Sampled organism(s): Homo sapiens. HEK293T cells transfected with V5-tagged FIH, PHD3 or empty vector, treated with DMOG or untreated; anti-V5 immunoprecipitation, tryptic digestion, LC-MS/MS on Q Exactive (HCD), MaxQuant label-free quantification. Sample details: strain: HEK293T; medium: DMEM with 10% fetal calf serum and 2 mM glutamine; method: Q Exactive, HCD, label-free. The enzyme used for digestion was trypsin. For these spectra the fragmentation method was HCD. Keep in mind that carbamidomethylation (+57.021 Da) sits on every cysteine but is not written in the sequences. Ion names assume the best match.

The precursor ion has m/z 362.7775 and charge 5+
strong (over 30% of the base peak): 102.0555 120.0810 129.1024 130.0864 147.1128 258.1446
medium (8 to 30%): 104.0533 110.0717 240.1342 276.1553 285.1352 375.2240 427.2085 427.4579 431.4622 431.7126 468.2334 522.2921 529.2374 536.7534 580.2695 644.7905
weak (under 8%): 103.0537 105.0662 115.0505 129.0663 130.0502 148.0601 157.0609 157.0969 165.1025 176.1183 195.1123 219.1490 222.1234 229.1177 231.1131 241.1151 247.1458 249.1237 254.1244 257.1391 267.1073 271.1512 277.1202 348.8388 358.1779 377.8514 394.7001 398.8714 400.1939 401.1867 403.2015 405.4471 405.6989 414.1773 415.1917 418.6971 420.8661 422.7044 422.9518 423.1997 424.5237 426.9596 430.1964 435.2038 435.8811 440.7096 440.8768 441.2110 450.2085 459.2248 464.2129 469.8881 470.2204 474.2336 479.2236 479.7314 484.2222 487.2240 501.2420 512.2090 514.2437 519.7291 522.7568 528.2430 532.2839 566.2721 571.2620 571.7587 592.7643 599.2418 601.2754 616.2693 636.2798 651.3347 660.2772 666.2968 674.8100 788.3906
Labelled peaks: y1 +K at 147.1128; y2 +E at 276.1553; y3 +V at 375.2240; y4 +F at 522.2921; y5 +E at 651.3347; y6 +H at 788.3906; y6++ at 394.7001; y7++ +F at 468.2334; y8++ +K at 532.2839; y9+++ +M at 398.8714; b4 at 487.2240; b5 +E at 616.2693; b9++ at 580.2695; b10++ +E at 644.7905; b10+++ at 430.1964; b11+++ +F at 479.2236; y1-H2O at 129.1024; y1-NH3 at 130.0864; y2-H2O at 258.1446; y7-H2O++ at 459.2248; b5-NH3 at 599.2418; b9-H2O++ at 571.2620; b9-NH3++ at 571.7587; b10-NH3++ at 636.2798; internal FV-CO at 219.1490; internal VE at 229.1177; internal FV at 247.1458; internal EF-CO at 249.1237; internal FH-CO at 257.1391; internal HE at 267.1073; internal NR at 271.1512; internal EF at 277.1202; internal FH at 285.1352; internal NRE at 400.1939; internal FHE at 414.1773; internal REE at 415.1917; internal NREE at 529.2374; immonium E at 102.0555; immonium M at 104.0533; immonium H at 110.0717; immonium F at 120.0810
Assignment: SNREEMKFHEFVEK (99%)
Mods: none; Intensity explained: 67%; Source protein: Hypoxia-inducible factor 1-alpha inhibitor (HIF1AN, Q9NWT6); Position in protein: 118-131; Order not fixed by the main ion series: S1-E4